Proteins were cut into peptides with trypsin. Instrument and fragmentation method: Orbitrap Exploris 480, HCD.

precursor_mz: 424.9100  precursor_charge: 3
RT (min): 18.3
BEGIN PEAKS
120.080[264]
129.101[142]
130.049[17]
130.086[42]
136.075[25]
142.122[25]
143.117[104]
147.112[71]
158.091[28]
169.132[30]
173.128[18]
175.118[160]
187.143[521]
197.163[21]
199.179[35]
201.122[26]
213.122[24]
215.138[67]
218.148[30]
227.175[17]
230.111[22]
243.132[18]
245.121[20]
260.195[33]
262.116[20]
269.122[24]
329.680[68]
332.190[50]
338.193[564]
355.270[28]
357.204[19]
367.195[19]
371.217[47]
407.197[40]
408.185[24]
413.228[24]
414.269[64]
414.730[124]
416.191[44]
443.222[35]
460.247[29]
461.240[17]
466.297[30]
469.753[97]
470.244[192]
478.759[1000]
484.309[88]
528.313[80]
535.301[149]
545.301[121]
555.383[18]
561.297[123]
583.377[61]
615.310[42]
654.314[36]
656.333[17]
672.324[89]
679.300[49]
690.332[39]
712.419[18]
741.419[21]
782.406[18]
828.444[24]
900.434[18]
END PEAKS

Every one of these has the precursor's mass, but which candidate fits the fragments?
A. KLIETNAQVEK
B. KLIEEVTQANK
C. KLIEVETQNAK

KLIEVETQNAK, listed as C.

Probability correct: 0.99
Assigned peaks:
m/z 129.101: y1-H2O+
m/z 130.086: y1-NH3+
m/z 147.112: y1+
m/z 169.132: b3-H2O++
m/z 201.122: y2-NH3+
m/z 218.148: y2+
m/z 332.190: y3+
m/z 355.270: b3+
m/z 443.222: y4-NH3+
m/z 460.247: y4+
m/z 466.297: b4-H2O+
m/z 484.309: b4+
m/z 555.383: a5+
m/z 561.297: y5+
m/z 583.377: b5+
m/z 672.324: y6-H2O+
m/z 690.332: y6+
m/z 712.419: b6+
m/z 900.434: y8-H2O+